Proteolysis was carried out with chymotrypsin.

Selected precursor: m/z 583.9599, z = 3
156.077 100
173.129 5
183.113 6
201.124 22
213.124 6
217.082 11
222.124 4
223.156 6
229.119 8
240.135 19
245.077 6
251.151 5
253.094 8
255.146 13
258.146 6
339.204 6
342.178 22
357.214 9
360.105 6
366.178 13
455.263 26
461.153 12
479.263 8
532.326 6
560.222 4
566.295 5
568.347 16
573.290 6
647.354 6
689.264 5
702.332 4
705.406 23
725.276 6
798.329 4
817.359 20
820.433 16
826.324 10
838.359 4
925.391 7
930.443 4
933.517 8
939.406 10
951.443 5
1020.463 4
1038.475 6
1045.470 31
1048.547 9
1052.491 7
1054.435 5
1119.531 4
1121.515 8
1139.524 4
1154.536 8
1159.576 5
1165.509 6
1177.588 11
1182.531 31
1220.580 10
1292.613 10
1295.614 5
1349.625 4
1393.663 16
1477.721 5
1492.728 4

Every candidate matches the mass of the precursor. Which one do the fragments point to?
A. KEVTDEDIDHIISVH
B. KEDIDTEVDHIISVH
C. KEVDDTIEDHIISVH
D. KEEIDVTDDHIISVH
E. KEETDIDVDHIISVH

KEVTDEDIDHIISVH, choice A. Matched b and y ions per candidate: 22 for A, 15 for B, 15 for C, 13 for D and 13 for E.

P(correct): 99%
Interpreted peaks: 156.077 y(1); 1182.531 b(10); 1045.470 b(9); 455.263 y(4); 705.406 y(6); 342.178 y(3); 201.124 int(VT); 817.359 b(7); 240.135 b(2)-18; 1393.663 y(12); 568.347 y(5); 820.433 y(7); 366.178 int(IDH); 255.146 y(2); 461.153 int(TDED); 217.082 int(TD); 1177.588 y(10); 1292.613 y(11); 357.214 b(3); 1048.547 y(9); 253.094 int(DH); 933.517 y(8); 229.119 int(EV); 1154.536 a(10); 479.263 int(IDHI); 223.156 int(HI-28); 1165.509 b(10)-17; 573.290 b(5); 258.146 b(2); 360.105 int(DED); 245.077 int(DE); 339.204 b(3)-18; 183.113 int(VT-18); 251.151 int(HI); 1159.576 y(10)-18; 173.129 int(VT-28); 1295.614 b(11); 1477.721 b(13)-18; 1492.728 y(13); 930.443 b(8); 702.332 b(6)